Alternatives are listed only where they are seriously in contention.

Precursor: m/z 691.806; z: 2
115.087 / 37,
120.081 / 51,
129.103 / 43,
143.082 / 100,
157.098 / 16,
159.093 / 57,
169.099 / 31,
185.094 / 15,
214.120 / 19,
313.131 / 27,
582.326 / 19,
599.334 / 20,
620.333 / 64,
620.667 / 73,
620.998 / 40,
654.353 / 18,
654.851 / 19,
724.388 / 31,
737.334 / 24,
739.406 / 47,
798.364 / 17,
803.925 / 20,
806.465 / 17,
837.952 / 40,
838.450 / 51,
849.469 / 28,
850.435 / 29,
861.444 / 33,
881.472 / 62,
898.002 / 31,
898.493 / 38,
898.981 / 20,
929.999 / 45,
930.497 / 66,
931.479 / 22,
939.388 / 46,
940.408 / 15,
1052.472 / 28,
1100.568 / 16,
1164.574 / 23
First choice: GSWLDFDYDHK
Certainty: uncertain
Close rivals: nothing close
Precursor neutral mass: 1381.597 Da
Peak annotations: 939.39 is y7+, 1052.47 is y8+ +L, 129.10 is y1-H2O+, 313.13 is b3-H2O+, 120.08 is Imm-F, 159.09 is Imm-W

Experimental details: Conditions of this sample: material: cells; genotype: wild type; treatment: electron donor: ethanol; dose: 20 mM; medium: sulfate basal medium with cobalt and vitamin B12; time: mid-exponential phase. Protease: trypsin. MS2 spectra: HCD, acquired on Orbitrap Exploris 480.